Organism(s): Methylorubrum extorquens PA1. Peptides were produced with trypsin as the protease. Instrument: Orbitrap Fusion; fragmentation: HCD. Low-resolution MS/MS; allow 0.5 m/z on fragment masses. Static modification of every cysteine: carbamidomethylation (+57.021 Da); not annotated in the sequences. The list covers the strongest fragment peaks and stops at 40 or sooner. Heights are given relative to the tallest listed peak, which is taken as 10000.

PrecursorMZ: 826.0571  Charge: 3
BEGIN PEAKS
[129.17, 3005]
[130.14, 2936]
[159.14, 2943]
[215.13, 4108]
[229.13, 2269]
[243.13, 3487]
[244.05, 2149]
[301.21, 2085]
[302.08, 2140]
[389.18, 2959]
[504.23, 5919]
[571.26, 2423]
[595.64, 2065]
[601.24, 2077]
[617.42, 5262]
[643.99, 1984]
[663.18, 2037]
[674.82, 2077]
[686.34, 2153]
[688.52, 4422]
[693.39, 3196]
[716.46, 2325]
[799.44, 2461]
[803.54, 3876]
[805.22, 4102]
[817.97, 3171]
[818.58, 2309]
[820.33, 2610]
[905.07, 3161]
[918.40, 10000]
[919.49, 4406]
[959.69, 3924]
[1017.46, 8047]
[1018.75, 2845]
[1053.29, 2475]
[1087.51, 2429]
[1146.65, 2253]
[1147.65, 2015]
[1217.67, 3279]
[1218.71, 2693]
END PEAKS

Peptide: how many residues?
22 residues long.

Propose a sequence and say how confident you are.
WKEIELDDGMIEVDDAIDANGK
How sure: 99%

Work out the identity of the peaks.
129.17	y1-H2O
159.14	immonium W
389.18	y4
504.23	y5
617.42	y6
686.34	b5
688.52	y7
799.44	b6
803.54	y8
820.33	precursor-H2O+++
918.40	y9
919.49	y9 iso1
1017.46	y10
1146.65	y11
1147.65	y11 iso1
1217.67	b10
1218.71	b10 iso1

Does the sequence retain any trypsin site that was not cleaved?
The enzyme failed to cut after K2, giving a count of 1.